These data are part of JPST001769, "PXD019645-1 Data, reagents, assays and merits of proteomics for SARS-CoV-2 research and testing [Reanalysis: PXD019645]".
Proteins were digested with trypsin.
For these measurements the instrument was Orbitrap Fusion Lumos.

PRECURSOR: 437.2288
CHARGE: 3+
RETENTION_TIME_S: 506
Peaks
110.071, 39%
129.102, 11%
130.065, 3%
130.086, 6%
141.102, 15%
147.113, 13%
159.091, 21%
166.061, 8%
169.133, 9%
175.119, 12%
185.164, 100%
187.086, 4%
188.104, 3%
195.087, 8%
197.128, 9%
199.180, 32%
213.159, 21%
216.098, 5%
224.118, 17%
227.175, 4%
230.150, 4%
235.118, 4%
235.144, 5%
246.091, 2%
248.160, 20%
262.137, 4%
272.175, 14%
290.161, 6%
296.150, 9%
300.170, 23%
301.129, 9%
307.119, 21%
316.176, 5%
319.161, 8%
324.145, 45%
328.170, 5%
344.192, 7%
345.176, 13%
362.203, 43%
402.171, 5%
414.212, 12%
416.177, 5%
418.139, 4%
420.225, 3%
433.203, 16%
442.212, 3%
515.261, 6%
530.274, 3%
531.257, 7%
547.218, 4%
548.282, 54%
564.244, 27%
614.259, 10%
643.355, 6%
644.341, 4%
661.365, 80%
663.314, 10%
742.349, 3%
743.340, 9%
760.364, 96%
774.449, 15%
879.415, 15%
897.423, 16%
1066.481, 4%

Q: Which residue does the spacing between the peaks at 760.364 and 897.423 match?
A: Spacing 137.059 -> histidine (H), residue mass 137.059.

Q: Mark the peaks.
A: imm. H 110.07, y1-H2O 129.10, y1-NH3 130.09, y1 147.11, imm. W 159.09, a2 199.18, b2 227.18, y2 262.14, y3 319.16, internal PVM 328.17, y4-NH3 416.18, internal MNGD 418.14, y4 433.20, internal PVMN 442.21, y5-NH3 547.22, y5 564.24, internal PVMNGD 614.26, y6 663.31, y7-H2O 742.35, y7-NH3 743.34, y7 760.36, y8-H2O 879.42, y8 897.42, y9-NH3 1066.48

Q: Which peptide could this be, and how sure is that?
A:
* LLWHPVMNGDK	firm, 99%

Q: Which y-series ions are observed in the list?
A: y1, y2, y3, y4, y5, y6, y7 and y8.

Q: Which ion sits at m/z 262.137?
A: m/z 262.137 corresponds to y2, i.e. the last 2 residues (DK), charge 1+.

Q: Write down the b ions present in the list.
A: b2.

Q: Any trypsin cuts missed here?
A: None.